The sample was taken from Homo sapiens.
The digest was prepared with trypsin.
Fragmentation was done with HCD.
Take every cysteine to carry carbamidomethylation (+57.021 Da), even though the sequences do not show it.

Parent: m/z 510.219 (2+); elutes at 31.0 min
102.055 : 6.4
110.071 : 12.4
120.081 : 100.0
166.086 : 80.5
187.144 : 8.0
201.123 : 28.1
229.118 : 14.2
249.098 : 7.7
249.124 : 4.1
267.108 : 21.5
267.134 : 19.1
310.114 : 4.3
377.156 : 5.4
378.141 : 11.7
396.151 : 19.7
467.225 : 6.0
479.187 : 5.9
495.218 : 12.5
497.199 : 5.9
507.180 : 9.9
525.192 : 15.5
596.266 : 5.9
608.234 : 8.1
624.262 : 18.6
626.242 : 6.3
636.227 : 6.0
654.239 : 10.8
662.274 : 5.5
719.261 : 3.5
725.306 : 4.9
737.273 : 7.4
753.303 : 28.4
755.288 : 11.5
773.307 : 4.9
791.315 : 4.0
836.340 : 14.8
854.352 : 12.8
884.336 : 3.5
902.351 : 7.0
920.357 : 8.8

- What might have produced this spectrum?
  {"VEEHEETF": "very strong, 99%"}

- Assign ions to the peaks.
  [(102.06, "immonium E"), (110.07, "immonium H"), (120.08, "immonium F"), (166.09, "y1"), (201.12, "a2"), (229.12, "b2"), (249.10, "int EH-H2O"), (249.12, "y2-H2O"), (267.11, "int EH"), (267.13, "y2"), (377.16, "b6++"), (378.14, "int EEH-H2O"), (396.15, "int EEH"), (467.23, "a4"), (495.22, "b4"), (497.20, "int HEET"), (525.19, "int EEHE"), (596.27, "a5"), (624.26, "b5"), (662.27, "y5"), (725.31, "a6"), (753.30, "b6"), (773.31, "y6-H2O"), (791.32, "y6"), (836.34, "b7-H2O"), (854.35, "b7"), (902.35, "y7-H2O"), (920.36, "y7")]